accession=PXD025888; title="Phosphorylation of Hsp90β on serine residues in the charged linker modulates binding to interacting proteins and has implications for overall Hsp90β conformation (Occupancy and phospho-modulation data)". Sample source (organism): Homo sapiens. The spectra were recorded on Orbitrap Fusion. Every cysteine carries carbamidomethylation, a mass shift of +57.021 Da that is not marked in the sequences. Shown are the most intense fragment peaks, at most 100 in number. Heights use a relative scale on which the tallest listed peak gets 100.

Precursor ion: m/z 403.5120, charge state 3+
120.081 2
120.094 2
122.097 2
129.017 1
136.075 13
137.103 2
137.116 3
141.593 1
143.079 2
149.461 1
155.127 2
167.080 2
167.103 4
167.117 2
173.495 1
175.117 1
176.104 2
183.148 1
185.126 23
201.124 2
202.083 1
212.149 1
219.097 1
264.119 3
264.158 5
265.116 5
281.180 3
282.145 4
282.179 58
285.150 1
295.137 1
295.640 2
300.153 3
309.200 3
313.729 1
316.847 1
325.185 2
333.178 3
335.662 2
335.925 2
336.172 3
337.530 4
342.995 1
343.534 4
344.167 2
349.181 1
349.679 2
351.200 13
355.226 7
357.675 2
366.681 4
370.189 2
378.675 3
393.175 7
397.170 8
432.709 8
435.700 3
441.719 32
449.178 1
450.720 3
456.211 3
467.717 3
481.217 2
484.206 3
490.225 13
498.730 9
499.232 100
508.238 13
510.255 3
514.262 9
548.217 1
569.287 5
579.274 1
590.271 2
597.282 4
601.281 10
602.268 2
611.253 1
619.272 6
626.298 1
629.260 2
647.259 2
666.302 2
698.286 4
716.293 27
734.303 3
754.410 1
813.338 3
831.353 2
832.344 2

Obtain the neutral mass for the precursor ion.
M = (m/z − 1.00728) × 3 = 1207.514 Da.

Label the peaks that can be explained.
136.08: immonium Y; 141.59: y2^2; 167.12: y1-18; 176.10: y3-98^2; 185.13: y1; 201.12: a2; 282.15: int. DR[Label:13C(6)15N(4)]; 282.18: y2; 351.20: y3-98; 397.17: int. DR[Label:13C(6)15N(4)]D; 441.72: y7-98^2; 449.18: y3; 484.21: int. DR[Label:13C(6)15N(4)]DS; 499.23: y8-98^2; 510.26: b4; 514.26: y4-98; 548.22: y8^2; 569.29: a5; 579.27: b5-18; 597.28: b5

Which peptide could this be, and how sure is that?
IDR[Label:13C(6)15N(4)]DSYS[Phospho]PR[Label:13C(6)15N(4)]
Match confidence: 0.99
Could also be: none found

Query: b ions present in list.
b4 and b5.

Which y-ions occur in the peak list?
y1, y2, y3 and y8.